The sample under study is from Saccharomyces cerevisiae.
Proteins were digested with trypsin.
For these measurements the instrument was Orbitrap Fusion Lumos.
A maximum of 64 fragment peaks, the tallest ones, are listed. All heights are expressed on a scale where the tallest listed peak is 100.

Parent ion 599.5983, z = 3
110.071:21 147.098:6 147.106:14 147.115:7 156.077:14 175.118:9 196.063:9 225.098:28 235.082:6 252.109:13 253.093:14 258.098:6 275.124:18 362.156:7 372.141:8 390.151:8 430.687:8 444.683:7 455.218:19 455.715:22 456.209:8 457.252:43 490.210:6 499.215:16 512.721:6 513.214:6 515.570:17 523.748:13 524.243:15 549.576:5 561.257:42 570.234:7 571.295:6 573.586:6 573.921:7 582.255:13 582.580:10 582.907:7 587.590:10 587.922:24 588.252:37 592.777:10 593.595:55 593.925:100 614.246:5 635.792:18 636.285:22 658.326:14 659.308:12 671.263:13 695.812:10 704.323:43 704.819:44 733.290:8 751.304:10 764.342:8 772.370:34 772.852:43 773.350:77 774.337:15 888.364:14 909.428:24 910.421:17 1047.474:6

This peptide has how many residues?
The peptide has 15 residues.

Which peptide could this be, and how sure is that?
N[Deamidated]HHHSHHHNSNGPQR, probability 98%

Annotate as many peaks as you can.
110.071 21 immonium H
147.098 6 none
147.106 14 none
147.115 7 none
156.077 14 none
175.118 9 y1+
196.063 9 none
225.098 28 a2+
235.082 6 b2-H2O+
252.109 13 HN internal
253.093 14 b2+
258.098 6 none
275.124 18 HH internal
362.156 7 a3+
372.141 8 b3-H2O+
390.151 8 b3+
430.687 8 none
444.683 7 b7++
455.218 19 y8++
455.715 22 none
456.209 8 none
457.252 43 y4+
490.210 6 none
499.215 16 HHHS internal
512.721 6 none
513.214 6 b8++
515.570 17 y13+++
523.748 13 y9++
524.243 15 none
549.576 5 none
561.257 42 y14+++
570.234 7 b9++
571.295 6 y5+
573.586 6 none
573.921 7 none
582.255 13 none
582.580 10 none
582.907 7 none
587.590 10 none
587.922 24 none
588.252 37 none
592.777 10 none
593.595 55 prec-H2O+++
593.925 100 prec-NH3+++
614.246 5 b5+
635.792 18 y11++
636.285 22 none
658.326 14 y6+
659.308 12 none
671.263 13 none
695.812 10 y12-NH3++
704.323 43 y12++
704.819 44 y12++ 13C
733.290 8 b6-H2O+
751.304 10 b6+
764.342 8 y13-NH3++
772.370 34 y7+
772.852 43 y13++
773.350 77 y13++ 13C
774.337 15 none
888.364 14 b7+
909.428 24 y8+
910.421 17 none
1047.474 6 none